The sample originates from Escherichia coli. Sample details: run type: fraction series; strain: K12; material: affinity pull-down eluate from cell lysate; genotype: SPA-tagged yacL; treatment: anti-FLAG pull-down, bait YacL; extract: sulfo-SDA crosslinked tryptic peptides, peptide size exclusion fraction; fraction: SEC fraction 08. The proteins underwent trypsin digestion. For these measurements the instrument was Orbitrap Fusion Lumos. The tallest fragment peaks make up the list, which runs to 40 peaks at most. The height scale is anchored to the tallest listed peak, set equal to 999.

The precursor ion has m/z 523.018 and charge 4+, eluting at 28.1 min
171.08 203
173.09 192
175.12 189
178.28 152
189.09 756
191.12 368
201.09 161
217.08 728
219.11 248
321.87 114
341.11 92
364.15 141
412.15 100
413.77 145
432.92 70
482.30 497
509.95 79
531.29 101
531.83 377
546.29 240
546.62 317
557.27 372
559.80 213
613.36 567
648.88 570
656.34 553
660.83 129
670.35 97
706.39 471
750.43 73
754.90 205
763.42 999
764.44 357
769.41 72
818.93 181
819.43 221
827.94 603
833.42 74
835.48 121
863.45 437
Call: SEFAENDAYVHATPLIRR, probability 99%
Modified residues: none
Explained intensity: 71%
Backbone bonds with an ion: 11 of 17
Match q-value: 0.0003
Protein match: Dihydrolipoyllysine-residue acetyltransferase component of pyruvate dehydrogenase complex (aceF, P06959)
Residues: 318-335
Species: Escherichia coli
Observed mass: 2088.043 Da
Ions assigned:
  175.12 y1
  413.77 y7^2+
  482.30 y8^2+
  321.87 y8^3+
  531.83 y9^2+
  613.36 y10^2+
  648.88 y11^2+
  432.92 y11^3+
  706.39 y12^2+
  763.42 y13^2+
  827.94 y14^2+
  863.45 y15^2+
  217.08 b2
  364.15 b3
  754.90 y13-NH3^2+
  818.93 y14-H2O^2+
  819.43 y14-NH3^2+
  189.09 a2
  173.09 int AT
  191.12 int FA-CO
  201.09 int AE
  219.11 int FA